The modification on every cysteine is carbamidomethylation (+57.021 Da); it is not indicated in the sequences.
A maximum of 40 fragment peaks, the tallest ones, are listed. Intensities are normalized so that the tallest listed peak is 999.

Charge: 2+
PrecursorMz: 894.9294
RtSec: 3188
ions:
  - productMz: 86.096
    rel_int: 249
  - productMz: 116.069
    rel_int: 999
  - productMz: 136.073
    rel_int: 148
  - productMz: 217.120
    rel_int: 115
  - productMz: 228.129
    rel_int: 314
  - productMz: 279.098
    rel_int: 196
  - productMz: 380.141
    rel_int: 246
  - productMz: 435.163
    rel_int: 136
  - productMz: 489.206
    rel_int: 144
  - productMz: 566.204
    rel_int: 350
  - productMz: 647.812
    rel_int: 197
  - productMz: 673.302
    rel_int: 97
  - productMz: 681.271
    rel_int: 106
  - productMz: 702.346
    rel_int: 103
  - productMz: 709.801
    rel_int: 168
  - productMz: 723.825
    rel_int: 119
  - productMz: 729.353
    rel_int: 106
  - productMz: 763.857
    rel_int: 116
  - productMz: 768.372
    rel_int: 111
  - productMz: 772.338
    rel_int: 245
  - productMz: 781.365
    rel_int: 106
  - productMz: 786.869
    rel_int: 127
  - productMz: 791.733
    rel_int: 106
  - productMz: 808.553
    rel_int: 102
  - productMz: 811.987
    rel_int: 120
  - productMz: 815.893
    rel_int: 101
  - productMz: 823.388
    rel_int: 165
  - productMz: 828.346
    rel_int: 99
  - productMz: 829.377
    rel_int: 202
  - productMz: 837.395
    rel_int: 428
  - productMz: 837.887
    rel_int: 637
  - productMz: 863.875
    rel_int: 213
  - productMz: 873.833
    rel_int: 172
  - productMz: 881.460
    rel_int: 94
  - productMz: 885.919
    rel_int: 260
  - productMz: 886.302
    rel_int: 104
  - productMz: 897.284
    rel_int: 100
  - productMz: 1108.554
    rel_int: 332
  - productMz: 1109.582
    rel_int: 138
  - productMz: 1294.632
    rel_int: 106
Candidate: INPDRLDGQVGEYDTP
Reliability: medium
Ions assigned:
86.096  immonium L/I
116.069  y1+
136.073  immonium Y
217.120  y2+
279.098  int(YD)
647.812  b12++
681.271  y6+
723.825  y13-H2O++
729.353  b13++
781.365  y14++
786.869  b14++
829.377  y15-H2O++
837.395  b15++
881.460  b8+
885.919  prec-H2O++
1108.554  b10+
1294.632  b12+

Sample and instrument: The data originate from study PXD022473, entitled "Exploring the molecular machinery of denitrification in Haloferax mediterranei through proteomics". Sampled organism(s): Haloferax mediterranei ATCC 33500. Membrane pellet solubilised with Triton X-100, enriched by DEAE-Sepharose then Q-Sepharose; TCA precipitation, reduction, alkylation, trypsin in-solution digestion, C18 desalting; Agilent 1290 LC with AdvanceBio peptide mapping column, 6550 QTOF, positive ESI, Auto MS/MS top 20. Recorded for this sample: strain: R-4 (ATCC 33500); material: membrane fraction (detergent micelles); genotype: wild type; treatment: anaerobic with 50 mM nitrate (denitrifying); time: 6 days anaerobic incubation; medium: 20% salt water with 0.5% yeast extract; extract: Triton X-100 solubilised membrane proteins; method: reversed-phase peptide LC, positive ESI QTOF, Auto MS/MS. The sample was digested using trypsin. Fragmentation technique: CID.